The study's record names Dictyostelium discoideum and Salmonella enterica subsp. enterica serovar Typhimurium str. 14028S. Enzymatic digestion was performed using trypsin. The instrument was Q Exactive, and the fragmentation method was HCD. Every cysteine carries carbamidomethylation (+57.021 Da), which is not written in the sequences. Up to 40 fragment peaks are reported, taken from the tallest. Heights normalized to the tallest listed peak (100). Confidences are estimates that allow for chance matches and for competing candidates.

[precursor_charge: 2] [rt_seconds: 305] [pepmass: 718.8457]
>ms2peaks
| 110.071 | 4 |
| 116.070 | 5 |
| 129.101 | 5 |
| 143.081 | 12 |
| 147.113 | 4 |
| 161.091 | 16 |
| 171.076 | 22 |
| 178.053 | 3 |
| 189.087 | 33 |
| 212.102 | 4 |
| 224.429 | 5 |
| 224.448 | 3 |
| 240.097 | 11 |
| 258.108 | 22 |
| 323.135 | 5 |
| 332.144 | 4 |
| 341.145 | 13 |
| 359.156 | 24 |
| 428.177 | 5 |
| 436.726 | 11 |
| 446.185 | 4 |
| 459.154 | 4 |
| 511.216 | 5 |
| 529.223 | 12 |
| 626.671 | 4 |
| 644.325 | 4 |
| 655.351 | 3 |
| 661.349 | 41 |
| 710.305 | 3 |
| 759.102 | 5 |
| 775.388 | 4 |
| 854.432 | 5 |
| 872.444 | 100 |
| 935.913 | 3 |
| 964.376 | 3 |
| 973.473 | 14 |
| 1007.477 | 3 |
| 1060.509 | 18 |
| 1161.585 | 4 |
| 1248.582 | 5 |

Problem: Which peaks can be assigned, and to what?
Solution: 872.444 y8; 661.349 y6; 189.087 b2; 359.156 b4-18; 258.108 b3-18; 171.076 b2-18; 1060.509 y10; 161.091 a2; 436.726 y8^2; 854.432 y8-18; 129.101 y1-18; 446.185 b5-18; 147.113 y1; 775.388 y7; 212.102 int(PN); 1161.585 y11; 644.325 y6-17

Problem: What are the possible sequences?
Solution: STSTSTPNPTNTTK
P(correct): 0.99
Also possible: none

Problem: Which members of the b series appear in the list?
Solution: b2.

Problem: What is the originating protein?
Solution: Probable polyketide synthase 16 (pks16, Q869W9, Dictyostelium discoideum), residues 2583 to 2596.

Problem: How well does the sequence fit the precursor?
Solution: Calculated m/z: 718.8468; error: -1.5 ppm.